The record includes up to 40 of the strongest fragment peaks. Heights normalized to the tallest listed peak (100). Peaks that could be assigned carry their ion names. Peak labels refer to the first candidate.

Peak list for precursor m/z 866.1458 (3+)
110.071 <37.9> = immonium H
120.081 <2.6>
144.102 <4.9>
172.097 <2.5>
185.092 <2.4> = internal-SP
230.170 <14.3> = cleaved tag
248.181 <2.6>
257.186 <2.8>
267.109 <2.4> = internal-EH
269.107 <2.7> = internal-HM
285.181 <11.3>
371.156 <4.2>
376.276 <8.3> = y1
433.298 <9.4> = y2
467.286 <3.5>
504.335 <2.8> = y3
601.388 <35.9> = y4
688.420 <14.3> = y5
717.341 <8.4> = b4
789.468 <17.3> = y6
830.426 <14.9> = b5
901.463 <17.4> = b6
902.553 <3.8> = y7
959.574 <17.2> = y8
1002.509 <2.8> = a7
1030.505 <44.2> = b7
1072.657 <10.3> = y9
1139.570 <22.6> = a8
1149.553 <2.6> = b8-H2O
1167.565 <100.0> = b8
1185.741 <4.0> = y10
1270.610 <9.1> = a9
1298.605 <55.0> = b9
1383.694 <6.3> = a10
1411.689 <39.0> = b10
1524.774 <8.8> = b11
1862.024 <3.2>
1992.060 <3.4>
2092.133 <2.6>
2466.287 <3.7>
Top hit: (tmt)-DEGWLAEHMLILGITSPAGK(tmt)
How sure: 99%
Also possible: none in contention
Modified residues: a TMT 6/10/11-plex tag on the N-terminus and a TMT 6/10/11-plex tag on K20; Elemental formula: C112[13C]8H192N26[15N]2O33S; Mass error: +0.7 ppm; Backbone bonds with an ion: 16 of 19; Species: Homo sapiens; Stretches of unproven order: D1-W4

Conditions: Organism: Homo sapiens. Sample conditions: material: esophageal biopsy; multiplexed: Barrett's esophagus, paired adjacent normal and non-Barrett's control biopsies. Cleavage enzyme: trypsin. The instrument in this experiment was Q Exactive HF-X. Fragment m/z values are singly charged equivalents where a charge could be assigned, and as recorded otherwise.